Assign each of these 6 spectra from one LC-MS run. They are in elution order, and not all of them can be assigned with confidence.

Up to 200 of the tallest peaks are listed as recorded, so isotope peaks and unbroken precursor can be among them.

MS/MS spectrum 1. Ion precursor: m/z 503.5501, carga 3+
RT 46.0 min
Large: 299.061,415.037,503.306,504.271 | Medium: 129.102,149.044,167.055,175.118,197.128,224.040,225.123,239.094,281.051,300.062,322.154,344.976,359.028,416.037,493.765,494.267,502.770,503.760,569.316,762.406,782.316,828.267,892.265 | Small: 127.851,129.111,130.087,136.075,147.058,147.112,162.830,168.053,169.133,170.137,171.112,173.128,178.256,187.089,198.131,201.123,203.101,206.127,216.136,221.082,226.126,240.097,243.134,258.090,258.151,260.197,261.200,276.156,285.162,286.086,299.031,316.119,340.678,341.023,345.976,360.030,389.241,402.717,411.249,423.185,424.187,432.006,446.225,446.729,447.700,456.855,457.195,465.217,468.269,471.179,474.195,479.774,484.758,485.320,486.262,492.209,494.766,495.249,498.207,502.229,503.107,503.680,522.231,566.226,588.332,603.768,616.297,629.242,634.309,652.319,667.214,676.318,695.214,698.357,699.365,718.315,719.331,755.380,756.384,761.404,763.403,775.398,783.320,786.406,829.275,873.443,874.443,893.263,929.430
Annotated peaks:
  569.316 y_5
  175.118 y_1
  755.380 y_7
  468.269 y_4
  136.075 imm Y
  465.217 y_8^2+
  929.430 y_8
  286.086 b_2-NH3
  276.156 y_5-H2O^2+
  522.231 y_9^2+
  756.384 y_7 M+1
  411.249 y_3
  698.357 y_6
  603.768 y_10^2+
  206.127 y_3^2+
  285.162 y_5^2+
  340.678 y_6-H2O^2+
What it could be:
1) QC[+71.0371]YNC[+71.0371]GETGHVR: 0.90
Measured neutral mass: 1507.628 Da

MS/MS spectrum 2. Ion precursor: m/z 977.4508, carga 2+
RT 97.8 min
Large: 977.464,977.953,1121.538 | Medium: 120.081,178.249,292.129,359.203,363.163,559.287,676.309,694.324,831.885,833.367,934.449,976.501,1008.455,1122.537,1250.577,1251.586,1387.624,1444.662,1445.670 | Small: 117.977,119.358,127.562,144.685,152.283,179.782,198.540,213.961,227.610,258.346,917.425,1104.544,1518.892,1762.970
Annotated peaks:
  1121.538 y_10
  1008.455 y_9
  1250.577 y_11
  1444.662 y_13
  292.129 b_3
  359.203 y_3
  1251.586 y_11 M+1
  694.324 y_12^2+
  120.081 imm F
  1445.670 y_13 M+1
  559.287 y_5
  831.885 y_15^2+
  1122.537 y_10 M+1
  363.163 b_4
What it could be:
1) SGFAFGHELGNMFAESPR: 0.99
Precursor error: +1.6 ppm
Matched intensity: 44%
Backbone bonds with an ion: 9 of 17
Measured neutral mass: 1952.887 Da

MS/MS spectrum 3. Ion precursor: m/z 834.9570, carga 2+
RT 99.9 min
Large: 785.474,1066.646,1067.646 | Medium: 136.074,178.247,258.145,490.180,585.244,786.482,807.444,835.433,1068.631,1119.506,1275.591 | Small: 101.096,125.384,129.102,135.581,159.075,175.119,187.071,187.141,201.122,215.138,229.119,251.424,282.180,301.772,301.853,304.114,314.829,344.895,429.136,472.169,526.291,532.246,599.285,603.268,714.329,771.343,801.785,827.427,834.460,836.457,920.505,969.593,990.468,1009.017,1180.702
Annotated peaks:
  1066.646 y_10
  1067.646 y_10 M+1
  785.474 y_7
  786.482 y_7 M+1
  490.180 b_5
  585.244 b_6-H2O
  472.169 b_5-H2O
  603.268 b_6
  969.593 y_9
  201.122 internal SI
  229.119 internal DL
  304.114 internal DST
  159.075 a_2
  282.180 internal LPA
  771.343 b_8
  187.071 b_2
  129.102 y_1-H2O
What it could be:
1) ADSTDLPAIPDSIILK: 0.90
Precursor error: +0.8 ppm
Matched intensity: 55%
Backbone bonds with an ion: 6 of 15
Measured neutral mass: 1667.899 Da

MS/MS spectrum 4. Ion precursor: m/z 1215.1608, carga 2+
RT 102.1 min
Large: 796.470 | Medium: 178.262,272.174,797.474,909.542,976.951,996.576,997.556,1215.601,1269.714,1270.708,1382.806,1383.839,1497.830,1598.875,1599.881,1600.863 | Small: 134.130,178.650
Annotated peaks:
  796.470 y_7
  996.576 y_9
  1269.714 y_12
  797.474 y_7 M+1
  1598.875 y_15
  1270.708 y_12 M+1
  1599.881 y_15 M+1
  272.174 y_2
  1497.830 y_14
  1382.806 y_13
  909.542 y_8
What it could be:
1) IVTSETTVTDISSVSIPSNLIPR: 0.90
Precursor error: +0.4 ppm
Matched intensity: 73%
Backbone bonds with an ion: 8 of 22
Measured neutral mass: 2428.307 Da

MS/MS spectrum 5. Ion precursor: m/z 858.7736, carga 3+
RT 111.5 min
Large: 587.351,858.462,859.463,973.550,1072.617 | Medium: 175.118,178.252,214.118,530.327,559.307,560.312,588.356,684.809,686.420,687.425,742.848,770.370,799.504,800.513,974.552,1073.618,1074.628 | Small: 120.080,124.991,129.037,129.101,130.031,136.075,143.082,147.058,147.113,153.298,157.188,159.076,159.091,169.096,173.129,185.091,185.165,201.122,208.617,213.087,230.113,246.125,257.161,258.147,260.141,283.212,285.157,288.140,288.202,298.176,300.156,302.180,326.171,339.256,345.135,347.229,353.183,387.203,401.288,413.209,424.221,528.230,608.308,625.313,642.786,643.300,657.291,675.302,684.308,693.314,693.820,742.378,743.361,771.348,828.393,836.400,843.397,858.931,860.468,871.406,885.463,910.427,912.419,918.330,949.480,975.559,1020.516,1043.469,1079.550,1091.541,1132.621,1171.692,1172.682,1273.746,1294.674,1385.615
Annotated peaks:
  1072.617 y_9
  973.550 y_8
  587.351 y_5
  1073.618 y_9 M+1
  686.420 y_6
  974.552 y_8 M+1
  799.504 y_7
  588.356 y_5 M+1
  1074.628 y_9 M+2
  687.425 y_6 M+1
  175.118 y_1
  214.118 b_3
  770.370 b_8
  800.513 y_7 M+1
  530.327 y_4
  975.559 y_8 M+2
  1171.692 y_10
  657.291 b_7
  413.209 b_5
  288.202 y_2
  285.157 b_4
  871.406 b_9
  201.122 internal TV
  401.288 y_3
  1385.615 b_15-H2O
  1043.469 b_11
  910.427 b_10-H2O
  288.140 internal C[+71.0371]L
  143.082 b_2
  257.161 a_4
  260.141 internal C[+71.0371]L-CO
  300.156 internal GEL
  387.203 internal VC[+71.0371]L
  742.378 a_8
  173.129 internal TV-CO
  159.076 internal TG
What it could be:
1) AAAAQDEITGDGTTTVVC[+71.0371]LVGELLR: 0.90
Measured neutral mass: 2573.299 Da

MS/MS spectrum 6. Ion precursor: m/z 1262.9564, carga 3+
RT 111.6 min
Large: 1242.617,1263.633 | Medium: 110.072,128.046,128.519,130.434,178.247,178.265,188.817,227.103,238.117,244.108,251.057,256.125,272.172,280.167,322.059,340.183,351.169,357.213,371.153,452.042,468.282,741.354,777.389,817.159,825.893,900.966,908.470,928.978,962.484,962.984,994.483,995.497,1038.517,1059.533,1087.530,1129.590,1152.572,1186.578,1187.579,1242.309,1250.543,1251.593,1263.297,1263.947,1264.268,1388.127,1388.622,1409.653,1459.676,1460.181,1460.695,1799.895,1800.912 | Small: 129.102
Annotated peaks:
  1186.578 y_10-CH4SO
  1799.895 b_16
  962.984 y_17-CH4SO^2+ M+1
  741.354 b_7
  1800.912 b_16 M+1
  244.108 b_2
  994.483 y_17^2+
  351.169 y_3
  1187.579 y_10-CH4SO M+1
  777.389 b_14-H2O^2+
  962.484 y_17-CH4SO^2+
  110.072 imm H
  129.102 y_1-H2O
What it could be:
1) GWGTPEIKPYQNLSLDPSAVVFHYAFELFEGM[Oxidation]K: 0.60
Measured neutral mass: 3785.847 Da

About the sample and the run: Recorded for this sample: organism: Saccharomyces cerevisiae. The digestion used trypsin. The fragmentation method was HCD.